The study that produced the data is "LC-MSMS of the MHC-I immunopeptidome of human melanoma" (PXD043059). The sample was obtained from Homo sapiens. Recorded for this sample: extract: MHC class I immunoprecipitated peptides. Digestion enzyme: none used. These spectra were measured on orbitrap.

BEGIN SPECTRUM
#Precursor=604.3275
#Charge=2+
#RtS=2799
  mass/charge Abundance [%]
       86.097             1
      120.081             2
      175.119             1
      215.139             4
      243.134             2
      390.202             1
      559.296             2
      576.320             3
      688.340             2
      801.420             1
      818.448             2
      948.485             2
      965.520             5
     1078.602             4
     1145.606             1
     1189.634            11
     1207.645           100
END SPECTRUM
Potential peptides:
1. EIFLEGTRSR | 0.99
Modified residues: none
Precursor mass error: +3.9 ppm
Intensity explained: 91%
Species: Homo sapiens
Neutral mass: 1206.640 Da
Order not shown by the fragments: L4-E5, G6-S9
Ions assigned: {"86.097": "imm. L/I", "120.081": "imm. F", "175.119": "y1", "215.139": "a2", "243.134": "b2", "390.202": "b3", "559.296": "y5-NH3", "576.320": "y5", "688.340": "y6-NH3", "801.420": "y7-NH3", "818.448": "y7", "948.485": "y8-NH3", "965.520": "y8", "1078.602": "y9", "1207.645": "parent"}